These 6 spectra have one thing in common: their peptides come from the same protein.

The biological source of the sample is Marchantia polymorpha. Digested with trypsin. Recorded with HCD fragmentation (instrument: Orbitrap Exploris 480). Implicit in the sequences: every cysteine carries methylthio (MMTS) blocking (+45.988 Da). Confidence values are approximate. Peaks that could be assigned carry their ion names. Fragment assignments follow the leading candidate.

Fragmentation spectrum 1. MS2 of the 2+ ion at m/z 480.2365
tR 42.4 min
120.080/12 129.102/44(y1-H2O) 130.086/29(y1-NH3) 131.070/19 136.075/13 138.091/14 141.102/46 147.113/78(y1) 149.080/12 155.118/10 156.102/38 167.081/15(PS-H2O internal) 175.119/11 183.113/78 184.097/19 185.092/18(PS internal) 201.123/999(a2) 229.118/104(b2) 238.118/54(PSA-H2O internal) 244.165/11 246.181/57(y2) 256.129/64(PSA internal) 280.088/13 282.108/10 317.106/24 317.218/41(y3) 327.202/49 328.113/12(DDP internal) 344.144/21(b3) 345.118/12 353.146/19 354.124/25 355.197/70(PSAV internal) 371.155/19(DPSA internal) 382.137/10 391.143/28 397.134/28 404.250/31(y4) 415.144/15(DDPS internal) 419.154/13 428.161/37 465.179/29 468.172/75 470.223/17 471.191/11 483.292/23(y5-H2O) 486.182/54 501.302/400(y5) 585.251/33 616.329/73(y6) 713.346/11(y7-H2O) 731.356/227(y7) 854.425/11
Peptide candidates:
1) DLDDPSAVK, very strong, 99%

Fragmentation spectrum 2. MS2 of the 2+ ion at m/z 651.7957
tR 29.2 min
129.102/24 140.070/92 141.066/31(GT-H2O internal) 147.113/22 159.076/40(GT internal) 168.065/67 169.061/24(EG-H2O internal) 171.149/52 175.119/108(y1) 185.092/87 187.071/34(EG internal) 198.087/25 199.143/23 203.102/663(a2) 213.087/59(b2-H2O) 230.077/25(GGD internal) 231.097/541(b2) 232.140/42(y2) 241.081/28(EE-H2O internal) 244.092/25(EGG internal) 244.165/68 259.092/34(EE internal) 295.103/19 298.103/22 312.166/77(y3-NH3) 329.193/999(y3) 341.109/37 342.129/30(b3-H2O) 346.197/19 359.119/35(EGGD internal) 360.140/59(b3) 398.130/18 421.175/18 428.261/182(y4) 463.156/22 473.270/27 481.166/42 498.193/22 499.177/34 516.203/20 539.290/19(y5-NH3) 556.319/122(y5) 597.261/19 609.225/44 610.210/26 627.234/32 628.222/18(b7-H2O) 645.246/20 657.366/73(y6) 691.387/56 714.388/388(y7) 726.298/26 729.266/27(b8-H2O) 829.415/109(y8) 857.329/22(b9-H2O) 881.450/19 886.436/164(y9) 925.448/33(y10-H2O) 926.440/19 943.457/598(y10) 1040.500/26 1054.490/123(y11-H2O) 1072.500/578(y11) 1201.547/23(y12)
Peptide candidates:
1) TEEGGDGTQVPGR, very strong, 99%

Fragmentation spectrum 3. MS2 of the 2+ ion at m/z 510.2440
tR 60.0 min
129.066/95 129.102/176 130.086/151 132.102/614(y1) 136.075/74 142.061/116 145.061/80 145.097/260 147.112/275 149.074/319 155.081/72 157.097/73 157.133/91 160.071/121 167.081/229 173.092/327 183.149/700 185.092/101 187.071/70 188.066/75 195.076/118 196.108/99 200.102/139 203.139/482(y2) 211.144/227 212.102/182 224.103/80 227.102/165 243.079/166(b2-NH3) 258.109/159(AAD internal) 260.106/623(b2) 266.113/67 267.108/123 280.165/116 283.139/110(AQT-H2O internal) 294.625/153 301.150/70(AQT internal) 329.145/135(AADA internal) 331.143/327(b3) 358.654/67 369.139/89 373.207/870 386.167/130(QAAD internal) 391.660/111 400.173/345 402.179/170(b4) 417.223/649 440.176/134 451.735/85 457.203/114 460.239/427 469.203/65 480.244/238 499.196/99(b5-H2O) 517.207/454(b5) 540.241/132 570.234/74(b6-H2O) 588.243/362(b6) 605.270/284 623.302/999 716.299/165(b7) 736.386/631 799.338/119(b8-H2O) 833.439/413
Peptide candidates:
1) MQAADAQTAL, very strong, 99%

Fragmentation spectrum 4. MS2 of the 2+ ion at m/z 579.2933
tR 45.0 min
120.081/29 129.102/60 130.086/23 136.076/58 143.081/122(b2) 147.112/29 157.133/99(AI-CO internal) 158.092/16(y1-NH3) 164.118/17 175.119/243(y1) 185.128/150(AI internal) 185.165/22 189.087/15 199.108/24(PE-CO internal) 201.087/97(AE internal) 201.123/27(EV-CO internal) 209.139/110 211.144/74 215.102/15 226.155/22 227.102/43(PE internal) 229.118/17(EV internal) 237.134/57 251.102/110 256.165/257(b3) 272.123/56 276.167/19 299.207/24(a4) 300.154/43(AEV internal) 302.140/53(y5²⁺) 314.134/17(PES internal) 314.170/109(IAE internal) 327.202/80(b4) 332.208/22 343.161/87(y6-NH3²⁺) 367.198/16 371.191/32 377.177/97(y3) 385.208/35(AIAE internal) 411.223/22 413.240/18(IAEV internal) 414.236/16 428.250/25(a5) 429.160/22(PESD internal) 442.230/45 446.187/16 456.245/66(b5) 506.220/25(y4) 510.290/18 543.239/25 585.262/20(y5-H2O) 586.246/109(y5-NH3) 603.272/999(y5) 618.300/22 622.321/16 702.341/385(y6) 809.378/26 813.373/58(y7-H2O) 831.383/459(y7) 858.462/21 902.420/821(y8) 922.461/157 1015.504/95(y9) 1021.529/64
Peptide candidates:
1) AAIAEVPESDR, very strong, 99%

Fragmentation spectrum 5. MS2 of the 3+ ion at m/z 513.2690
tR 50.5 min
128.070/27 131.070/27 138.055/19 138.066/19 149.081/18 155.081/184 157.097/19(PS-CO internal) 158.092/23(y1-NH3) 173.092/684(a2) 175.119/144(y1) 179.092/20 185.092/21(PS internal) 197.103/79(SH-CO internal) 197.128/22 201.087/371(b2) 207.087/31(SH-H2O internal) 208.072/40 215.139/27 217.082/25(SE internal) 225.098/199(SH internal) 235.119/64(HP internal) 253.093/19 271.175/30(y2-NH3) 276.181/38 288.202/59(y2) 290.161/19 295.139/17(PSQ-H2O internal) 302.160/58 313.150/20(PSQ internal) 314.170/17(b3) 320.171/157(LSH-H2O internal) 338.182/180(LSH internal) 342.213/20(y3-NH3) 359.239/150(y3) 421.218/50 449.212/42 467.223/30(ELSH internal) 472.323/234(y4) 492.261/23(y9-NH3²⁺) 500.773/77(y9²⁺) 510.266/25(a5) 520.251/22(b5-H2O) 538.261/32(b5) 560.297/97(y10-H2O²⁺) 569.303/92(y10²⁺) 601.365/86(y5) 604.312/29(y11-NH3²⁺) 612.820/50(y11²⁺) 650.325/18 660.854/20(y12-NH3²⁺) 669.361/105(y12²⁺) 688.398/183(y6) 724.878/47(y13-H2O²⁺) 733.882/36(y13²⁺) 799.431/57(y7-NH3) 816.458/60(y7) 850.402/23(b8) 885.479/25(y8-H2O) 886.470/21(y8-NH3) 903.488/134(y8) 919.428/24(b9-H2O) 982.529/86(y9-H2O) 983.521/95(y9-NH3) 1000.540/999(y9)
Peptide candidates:
1) AELSHPSQSELALR, very strong, 99%

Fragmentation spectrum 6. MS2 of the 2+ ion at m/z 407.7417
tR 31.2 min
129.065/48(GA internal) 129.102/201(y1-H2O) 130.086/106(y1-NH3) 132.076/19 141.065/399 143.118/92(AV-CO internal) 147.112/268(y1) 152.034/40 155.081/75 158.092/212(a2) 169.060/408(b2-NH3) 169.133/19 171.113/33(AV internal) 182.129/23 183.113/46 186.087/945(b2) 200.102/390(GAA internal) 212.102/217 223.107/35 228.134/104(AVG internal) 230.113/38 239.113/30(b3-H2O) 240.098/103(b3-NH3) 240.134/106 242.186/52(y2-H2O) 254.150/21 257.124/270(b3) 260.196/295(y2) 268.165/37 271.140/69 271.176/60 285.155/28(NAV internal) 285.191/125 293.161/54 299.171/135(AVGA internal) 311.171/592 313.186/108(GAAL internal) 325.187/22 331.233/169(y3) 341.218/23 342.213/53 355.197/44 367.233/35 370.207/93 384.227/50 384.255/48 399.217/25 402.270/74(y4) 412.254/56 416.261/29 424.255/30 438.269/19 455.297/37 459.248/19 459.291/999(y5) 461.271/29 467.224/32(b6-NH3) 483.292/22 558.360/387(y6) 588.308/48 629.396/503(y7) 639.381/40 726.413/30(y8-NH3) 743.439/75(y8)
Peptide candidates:
1) ANAVGAALK, very strong, 99%

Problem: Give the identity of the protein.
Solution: Uncharacterized protein (AXG93_399s1250, A0A176WL04).